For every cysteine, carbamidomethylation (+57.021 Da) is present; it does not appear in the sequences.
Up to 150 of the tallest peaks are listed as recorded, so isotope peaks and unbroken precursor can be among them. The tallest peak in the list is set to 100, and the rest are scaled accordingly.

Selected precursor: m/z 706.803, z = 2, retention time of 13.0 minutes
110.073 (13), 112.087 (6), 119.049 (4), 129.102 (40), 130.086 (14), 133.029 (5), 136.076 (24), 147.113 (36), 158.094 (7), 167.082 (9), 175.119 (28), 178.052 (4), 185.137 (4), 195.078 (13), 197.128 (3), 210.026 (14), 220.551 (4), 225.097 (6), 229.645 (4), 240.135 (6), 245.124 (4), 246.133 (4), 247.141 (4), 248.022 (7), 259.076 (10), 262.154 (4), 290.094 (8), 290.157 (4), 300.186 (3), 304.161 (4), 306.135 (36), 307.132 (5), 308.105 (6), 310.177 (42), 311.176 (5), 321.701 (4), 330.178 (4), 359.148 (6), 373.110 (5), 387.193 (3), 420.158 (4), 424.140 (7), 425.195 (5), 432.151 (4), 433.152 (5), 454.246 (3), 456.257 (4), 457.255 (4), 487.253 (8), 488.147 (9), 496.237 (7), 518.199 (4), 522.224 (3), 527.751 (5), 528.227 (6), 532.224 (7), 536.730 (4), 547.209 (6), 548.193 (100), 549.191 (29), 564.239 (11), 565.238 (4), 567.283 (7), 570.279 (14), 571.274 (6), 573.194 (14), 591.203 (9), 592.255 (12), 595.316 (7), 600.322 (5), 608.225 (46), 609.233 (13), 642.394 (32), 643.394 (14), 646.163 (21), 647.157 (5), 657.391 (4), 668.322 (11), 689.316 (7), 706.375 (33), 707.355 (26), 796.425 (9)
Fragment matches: y1+ (147.113), y2+ (310.177), y3+ (425.195), y4+ (496.237), y5+ (567.283), y6+ (668.322), y7+ (796.425), b2+ (259.076), b3+ (373.110), b4+ (488.147), y1-H2O+ (129.102), y1-NH3+ (130.086), b2-CH4SO+ (195.078), immonium Y (136.076)
Leading candidate: [Gln->pyro-Glu]-QM[Oxidation]NDEKTAADYK
Reliability: 99%
Other possibilities: -
PTMs: cyclisation to pyroglutamate on the N-terminus and oxidation on M2 | Elemental formula: C58H89N15O24S | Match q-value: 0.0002 | Source protein: Ubiquitin-like protein NEDD8 (Nedd8, P29595) | Position in protein: 49-60 | Precursor neutral mass: 1411.591 Da | Order not shown by the fragments: Q1-M2

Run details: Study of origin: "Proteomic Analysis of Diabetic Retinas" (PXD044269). Sample origin: Mus musculus. Experimental condition: strain: C57BL/6J; material: retina; extract: global proteome (no glycan enrichment). The proteins underwent trypsin digestion. The instrument in this experiment was LTQ Orbitrap Velos; ions were fragmented by HCD.